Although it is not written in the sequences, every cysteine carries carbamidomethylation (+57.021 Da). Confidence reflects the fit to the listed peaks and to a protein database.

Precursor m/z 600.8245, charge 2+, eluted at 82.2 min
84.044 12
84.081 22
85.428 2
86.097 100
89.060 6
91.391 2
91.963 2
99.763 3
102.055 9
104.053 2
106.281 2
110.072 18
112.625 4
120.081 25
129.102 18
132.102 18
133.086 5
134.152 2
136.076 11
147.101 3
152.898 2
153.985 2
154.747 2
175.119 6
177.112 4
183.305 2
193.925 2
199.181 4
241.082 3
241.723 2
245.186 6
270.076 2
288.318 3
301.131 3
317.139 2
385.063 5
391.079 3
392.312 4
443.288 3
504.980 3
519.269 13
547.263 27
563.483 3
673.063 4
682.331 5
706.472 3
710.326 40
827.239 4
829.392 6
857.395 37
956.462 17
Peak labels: 86.097 L/I immonium, 710.326 b6, 857.395 b7, 547.263 b5, 120.081 F immonium, 110.072 H immonium, 132.102 y1, 956.462 b8, 519.269 a5, 84.044 a1, 136.076 Y immonium, 245.186 y2, 682.331 a6, 301.131 internal HY
Call: (-17.03)-QGQIHYFVLL (99%)
PTMs: cyclisation to pyroglutamate on the N-terminus; Chemical formula: C59H85N13O14; Theoretical neutral mass: 1199.6339 Da; Error: +0.5 ppm; Residues whose order the peaks leave open: Q1-H5

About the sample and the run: The analysed material came from Schistosoma mansoni. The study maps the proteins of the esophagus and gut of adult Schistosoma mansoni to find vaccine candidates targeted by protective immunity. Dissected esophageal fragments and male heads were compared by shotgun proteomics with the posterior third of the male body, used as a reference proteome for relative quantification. Sample details: material: esophageal fragment; time: adult, 45 days after mouse infection. Enzyme used for proteolysis: trypsin.